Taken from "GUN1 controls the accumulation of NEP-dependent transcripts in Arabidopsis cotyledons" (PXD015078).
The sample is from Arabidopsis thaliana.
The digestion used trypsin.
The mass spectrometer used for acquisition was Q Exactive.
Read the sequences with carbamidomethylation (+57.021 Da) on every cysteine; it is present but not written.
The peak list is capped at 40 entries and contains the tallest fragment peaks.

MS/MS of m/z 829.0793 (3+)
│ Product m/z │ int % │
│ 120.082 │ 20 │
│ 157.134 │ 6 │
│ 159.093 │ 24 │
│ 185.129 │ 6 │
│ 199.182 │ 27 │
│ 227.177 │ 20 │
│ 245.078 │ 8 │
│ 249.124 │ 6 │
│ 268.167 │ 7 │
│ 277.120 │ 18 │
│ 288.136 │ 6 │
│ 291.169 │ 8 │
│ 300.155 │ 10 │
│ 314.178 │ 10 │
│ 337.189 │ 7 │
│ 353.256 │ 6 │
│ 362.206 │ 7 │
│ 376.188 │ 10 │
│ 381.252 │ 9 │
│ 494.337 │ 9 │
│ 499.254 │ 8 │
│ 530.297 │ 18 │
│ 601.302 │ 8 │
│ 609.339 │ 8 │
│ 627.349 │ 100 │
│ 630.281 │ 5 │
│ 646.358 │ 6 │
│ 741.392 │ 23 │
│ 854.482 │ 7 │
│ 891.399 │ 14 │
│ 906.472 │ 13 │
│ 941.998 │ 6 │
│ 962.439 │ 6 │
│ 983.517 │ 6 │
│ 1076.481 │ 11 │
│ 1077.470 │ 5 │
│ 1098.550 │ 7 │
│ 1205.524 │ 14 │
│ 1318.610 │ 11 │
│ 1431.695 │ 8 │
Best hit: LADAMVTWIEAWDELNPPAASGK, high, 99%
PTMs: none; Chemical formula: C112H169N27O35S; Calculated monoisotopic mass: 2484.1995 Da; Intensity explained: 53%; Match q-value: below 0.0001; Protein's organism: Arabidopsis thaliana; Neutral mass: 2484.216 Da; Residues the ladder does not order: L1-A2, A4-V6, T7-W12, P18-A19, S21-K23
Ion assignments:
627.349,y7
159.093,immonium W
741.392,y8
530.297,y6
300.155,b3
314.178,y7^2+
291.169,y3
601.302,b6
245.078,internal DE
609.339,y7-H2O
1098.550,y11
362.206,y4
854.482,y9
337.189,internal PPAA
983.517,y10
185.129,b2
157.134,a2
288.136,internal TW